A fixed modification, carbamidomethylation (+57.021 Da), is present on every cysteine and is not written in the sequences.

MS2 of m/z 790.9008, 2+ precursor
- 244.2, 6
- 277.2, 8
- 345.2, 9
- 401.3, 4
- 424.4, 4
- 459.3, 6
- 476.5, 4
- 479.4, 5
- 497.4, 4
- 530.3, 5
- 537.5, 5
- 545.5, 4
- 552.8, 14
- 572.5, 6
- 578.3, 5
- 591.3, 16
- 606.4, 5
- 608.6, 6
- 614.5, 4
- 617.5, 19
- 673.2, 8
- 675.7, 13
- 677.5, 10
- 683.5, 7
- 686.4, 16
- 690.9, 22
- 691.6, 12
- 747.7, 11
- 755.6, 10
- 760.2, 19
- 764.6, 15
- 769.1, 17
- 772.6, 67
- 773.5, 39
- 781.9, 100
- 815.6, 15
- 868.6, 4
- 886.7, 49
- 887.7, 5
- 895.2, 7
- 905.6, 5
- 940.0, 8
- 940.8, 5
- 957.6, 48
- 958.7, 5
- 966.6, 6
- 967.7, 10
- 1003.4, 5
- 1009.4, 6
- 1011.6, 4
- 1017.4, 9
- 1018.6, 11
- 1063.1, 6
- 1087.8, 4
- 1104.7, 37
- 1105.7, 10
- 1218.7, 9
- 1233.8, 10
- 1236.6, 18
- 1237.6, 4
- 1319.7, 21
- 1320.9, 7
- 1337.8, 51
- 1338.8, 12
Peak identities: y2 = 244.2, y3 = 345.2, b4-H2O = 459.3, y9²⁺ = 479.4, y10²⁺ = 552.8, y5 = 572.5, b5-H2O = 606.4, y11²⁺ = 617.5, b6-H2O = 677.5, y6 = 686.4, y12²⁺ = 690.9, parent-H2O²⁺ = 781.9, y7 = 815.6, y8-H2O = 868.6, y8 = 886.7, y8 iso1 = 887.7, y9 = 957.6, y9 iso1 = 958.7, b9 = 1009.4, y10 = 1104.7, y10 iso1 = 1105.7, b11-H2O = 1218.7, y11 = 1233.8, b11 = 1236.6, b11 iso1 = 1237.6, b12-H2O = 1319.7, b12-H2O iso1 = 1320.9, b12 = 1337.8, b12 iso1 = 1338.8
Proposed peptide: EAFEFAAENKVTPK (prob. 99%)
Formula: C72H109N17O23
Bond coverage: 10 of 13
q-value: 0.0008
Measured neutral mass: 1579.787 Da

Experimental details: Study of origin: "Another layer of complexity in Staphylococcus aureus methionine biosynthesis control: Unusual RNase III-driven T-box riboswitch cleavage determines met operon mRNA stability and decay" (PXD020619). Species sampled: Staphylococcus aureus subsp. aureus str. Newman. Recorded for this sample: strain: Newman; material: cells; medium: chemically defined medium without methionine; treatment: methionine addition after methionine deprivation; dose: 10 mM methionine. Proteins were subjected to digestion with trypsin. The fragment scans are low resolution (about ±0.5 m/z).